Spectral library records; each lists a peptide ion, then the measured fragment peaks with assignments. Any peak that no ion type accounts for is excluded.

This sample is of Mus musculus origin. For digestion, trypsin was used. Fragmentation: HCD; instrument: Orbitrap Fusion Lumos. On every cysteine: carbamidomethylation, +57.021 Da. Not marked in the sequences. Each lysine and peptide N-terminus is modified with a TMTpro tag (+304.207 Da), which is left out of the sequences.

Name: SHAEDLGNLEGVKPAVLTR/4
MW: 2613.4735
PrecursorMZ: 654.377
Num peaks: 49
110.071 6 imm H
175.119 6 y1
265.157 42 b2^2+
285.155 2 internal LGN
300.675 20 b3^2+
305.215 9 intact tag
316.115 3 internal AED
365.197 21 b4^2+
389.252 3 y3
392.247 12 b1
413.705 6 b5-18^2+
422.710 100 b5^2+
479.253 10 b6^2+
488.319 2 y4
498.759 2 b7-18^2+
501.311 3 a2
507.763 21 b7^2+
511.296 2 b2-18
529.307 17 b2
544.860 9 y7^2+
555.779 3 b8-18^2+
564.784 17 b8^2+
589.401 5 internal GVK
594.395 3 y8^2+
600.345 7 b3
621.324 4 b9^2+
622.906 28 y9^2+
639.384 2 y6-17
650.123 3 precursor-17^4+
650.371 4 precursor-17^4+ isotope
656.410 24 y6
678.420 6 y10-18^2+
687.427 29 y10^2+
718.444 4 internal EGVK
743.969 13 y11^2+
792.480 3 y12-17^2+
800.991 10 y12^2+
820.992 5 y13-17^2+
829.502 29 y13^2+
844.414 8 b5
886.045 7 y14^2+
943.557 5 y15^2+
957.505 2 b6
999.570 3 y16-17^2+
1008.080 3 y16^2+
1014.521 3 b7
1088.710 4 y7
1128.557 2 b8
1244.799 3 y9
Confidence: 99%